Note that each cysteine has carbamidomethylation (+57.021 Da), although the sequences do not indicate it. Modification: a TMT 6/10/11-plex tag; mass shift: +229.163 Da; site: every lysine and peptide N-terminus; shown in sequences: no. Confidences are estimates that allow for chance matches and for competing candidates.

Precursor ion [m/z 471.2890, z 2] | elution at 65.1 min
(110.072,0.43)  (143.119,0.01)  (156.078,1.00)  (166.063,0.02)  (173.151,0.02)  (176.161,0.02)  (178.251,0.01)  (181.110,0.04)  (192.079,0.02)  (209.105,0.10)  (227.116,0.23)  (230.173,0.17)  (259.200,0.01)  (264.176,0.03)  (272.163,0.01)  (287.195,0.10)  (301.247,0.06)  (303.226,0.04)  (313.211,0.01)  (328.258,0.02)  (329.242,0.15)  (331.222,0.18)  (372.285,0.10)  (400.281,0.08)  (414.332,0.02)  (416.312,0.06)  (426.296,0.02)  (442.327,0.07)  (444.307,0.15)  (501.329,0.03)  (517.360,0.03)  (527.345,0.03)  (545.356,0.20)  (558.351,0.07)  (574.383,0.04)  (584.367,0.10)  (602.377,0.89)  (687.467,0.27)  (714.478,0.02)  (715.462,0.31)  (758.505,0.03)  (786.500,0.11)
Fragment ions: 110.072: Imm-H, 156.078: y1, 209.105: y2-H2O, 227.116: y2, 230.173: tag ion, 272.163: int ITG, 303.226: a1, 331.222: b1, 416.312: a2, 426.296: b2-H2O, 444.307: b2, 517.360: a3, 527.345: b3-H2O, 545.356: b3, 574.383: a4, 584.367: b4-H2O, 602.377: b4, 687.467: a5, 715.462: b5, 758.505: a6, 786.500: b6
Rank 1: TITGIAH (confidence 0.99)
Mods: only the fixed ones
Error: +9.5 ppm
Explained intensity: 83%
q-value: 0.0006
Taxon: Desulfitobacterium hafniense
Cleavage: one end was not made by the enzyme

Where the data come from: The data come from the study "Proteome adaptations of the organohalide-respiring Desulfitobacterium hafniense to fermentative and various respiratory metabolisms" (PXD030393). Sample: Desulfitobacterium hafniense DCB-2. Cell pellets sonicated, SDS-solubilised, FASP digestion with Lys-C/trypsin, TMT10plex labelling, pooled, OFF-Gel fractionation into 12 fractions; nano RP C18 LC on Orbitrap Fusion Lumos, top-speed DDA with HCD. Sample details: strain: DCB-2; material: cells; extract: OFF-Gel peptide fraction; fraction: 10. The enzyme used for digestion was trypsin. Note that the data were acquired on Orbitrap Fusion Lumos with HCD fragmentation.